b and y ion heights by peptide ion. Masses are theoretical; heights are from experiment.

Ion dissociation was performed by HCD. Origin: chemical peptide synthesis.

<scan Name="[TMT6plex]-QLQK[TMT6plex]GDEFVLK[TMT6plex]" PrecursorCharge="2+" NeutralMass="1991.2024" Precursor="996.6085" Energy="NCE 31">
<peak_mz>358.229 376.276 471.313 489.360 564.843 588.428 599.371 629.364 702.898 735.497 752.432 761.456 808.974 817.998 864.539 956.629 1036.588 1128.678 1257.720 1393.846 1404.789 1503.857 1616.941 1634.988</peak_mz>
<I>35 100 19 66 16 24 21 14 12 23 42 11 32 45 80 28 33 78 35 20 23 37 29 24</I>
<annotation>"b(1)" "y(1)" "b(2)" "y(2)" "b(6)²⁺" "y(3)" "b(3)" "b(7)²⁺" "b(8)²⁺" "y(4)" "b(9)²⁺" "y(9)²⁺" "b(10)²⁺" "y(10)²⁺" "y(5)" "b(4)" "y(7)" "b(6)" "b(7)" "y(8)" "b(8)" "b(9)" "b(10)" "y(10)"</annotation>
</scan>

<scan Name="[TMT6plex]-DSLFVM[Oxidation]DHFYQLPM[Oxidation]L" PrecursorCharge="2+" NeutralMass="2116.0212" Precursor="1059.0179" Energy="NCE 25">
<peak_mz>279.137 345.197 376.190 432.229 489.274 545.313 595.789 617.333 669.323 692.382 750.855 780.396 791.450 814.884 871.427 919.953 938.485 993.471 1053.512 1064.523 1190.571 1337.640 1500.703 1628.762 1741.846</peak_mz>
<I>4 4 100 1 12 3 5 2 10 4 12 3 4 65 93 4 1 11 6 3 4 5 4 5 16</I>
<annotation>"y(2)" "b(1)" "y(3)" "b(2)" "y(4)" "b(3)" "b(8)²⁺" "y(5)" "b(9)²⁺" "b(4)" "b(10)²⁺" "y(6)" "b(5)" "b(11)²⁺" "b(12)²⁺" "b(13)²⁺" "b(6)" "b(14)²⁺" "b(7)" "y(8)" "b(8)" "b(9)" "b(10)" "b(11)" "b(12)"</annotation>
</scan>

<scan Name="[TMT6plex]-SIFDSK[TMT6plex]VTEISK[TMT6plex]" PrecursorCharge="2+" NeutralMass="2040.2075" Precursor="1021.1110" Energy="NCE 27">
<peak_mz>317.202 376.276 430.286 463.308 576.392 675.424 692.382 733.419 789.961 806.482 833.477 863.014 905.551 1235.740 1349.840 1465.830</peak_mz>
<I>12 18 9 25 23 100 57 8 14 26 9 14 10 10 29 14</I>
<annotation>"b(1)" "y(1)" "b(2)" "y(2)" "y(3)" "y(8)²⁺" "b(4)" "b(9)²⁺" "b(10)²⁺" "y(5)" "b(11)²⁺" "y(11)²⁺" "y(6)" "b(7)" "y(8)" "b(9)"</annotation>
</scan>

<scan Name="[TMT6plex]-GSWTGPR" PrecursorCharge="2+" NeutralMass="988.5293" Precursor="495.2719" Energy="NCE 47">
<peak_mz>175.119 272.172 329.193 374.224 430.241 560.303 661.351 718.372</peak_mz>
<I>77 35 22 100 24 77 37 27</I>
<annotation>"y(1)" "y(2)" "y(3)" "b(2)" "y(4)" "b(3)" "b(4)" "b(5)"</annotation>
</scan>

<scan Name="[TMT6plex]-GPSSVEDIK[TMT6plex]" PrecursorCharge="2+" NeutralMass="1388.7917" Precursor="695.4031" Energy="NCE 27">
<peak_mz>287.192 376.276 384.244 471.276 489.360 552.311 558.308 604.387 657.377 733.429 786.419 832.498 901.446 919.530 1014.531 1103.615</peak_mz>
<I>19 20 1 5 100 4 6 11 5 7 6 3 53 2 7 6</I>
<annotation>"b(1)" "y(1)" "b(2)" "b(3)" "y(2)" "y(8)²⁺" "b(4)" "y(3)" "b(5)" "y(4)" "b(6)" "y(5)" "b(7)" "y(6)" "b(8)" "y(8)"</annotation>
</scan>

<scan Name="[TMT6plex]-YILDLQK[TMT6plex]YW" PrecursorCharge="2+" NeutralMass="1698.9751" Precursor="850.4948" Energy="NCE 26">
<peak_mz>393.234 506.318 619.402 666.918 725.418 734.429 748.450 847.513 853.477 966.561 975.571 1081.588 1194.672 1307.756</peak_mz>
<I>44 39 22 64 18 95 100 16 21 76 12 32 37 30</I>
<annotation>"b(1)" "b(2)" "b(3)" "b(7)²⁺" "y(3)" "b(4)" "b(8)²⁺" "b(5)" "y(4)" "y(5)" "b(6)" "y(6)" "y(7)" "y(8)"</annotation>
</scan>

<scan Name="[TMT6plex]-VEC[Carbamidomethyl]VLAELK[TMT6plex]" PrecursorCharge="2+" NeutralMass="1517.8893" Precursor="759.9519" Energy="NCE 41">
<peak_mz>329.239 376.276 458.281 489.360 618.312 618.402 717.380 802.524 830.464 901.501 1030.544 1061.623 1143.628 1190.665</peak_mz>
<I>70 88 72 74 100 37 97 52 82 56 63 20 14 22</I>
<annotation>"b(1)" "y(1)" "b(2)" "y(2)" "b(3)" "y(3)" "b(4)" "y(5)" "b(5)" "b(6)" "b(7)" "y(7)" "b(8)" "y(8)"</annotation>
</scan>

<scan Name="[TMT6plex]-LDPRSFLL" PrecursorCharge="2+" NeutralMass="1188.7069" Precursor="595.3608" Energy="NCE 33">
<peak_mz>343.254 458.281 529.813 732.440</peak_mz>
<I>2 100 2 59</I>
<annotation>"b(1)" "b(2)" "b(7)²⁺" "y(6)"</annotation>
</scan>

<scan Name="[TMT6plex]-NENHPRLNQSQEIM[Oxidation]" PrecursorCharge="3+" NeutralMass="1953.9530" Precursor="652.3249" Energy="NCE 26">
<peak_mz>166.053 279.137 666.852 774.397 838.919 895.461</peak_mz>
<I>100 50 12 25 100 62</I>
<annotation>"y(1)" "y(2)" "b(9)²⁺" "b(11)²⁺" "b(12)²⁺" "b(13)²⁺"</annotation>
</scan>

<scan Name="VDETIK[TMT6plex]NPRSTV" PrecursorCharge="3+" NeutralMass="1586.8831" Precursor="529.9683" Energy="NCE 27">
<peak_mz>215.103 219.134 344.145 445.193 458.271 515.814 559.320 572.356 622.880 673.363 687.401 735.909 744.915</peak_mz>
<I>28 4 5 5 6 50 30 19 39 24 81 12 100</I>
<annotation>"b(2)" "y(2)" "b(3)" "b(4)" "b(6)²⁺" "y(7)²⁺" "y(5)" "y(8)²⁺" "y(9)²⁺" "y(6)" "y(10)²⁺" "b(11)²⁺" "y(11)²⁺"</annotation>
</scan>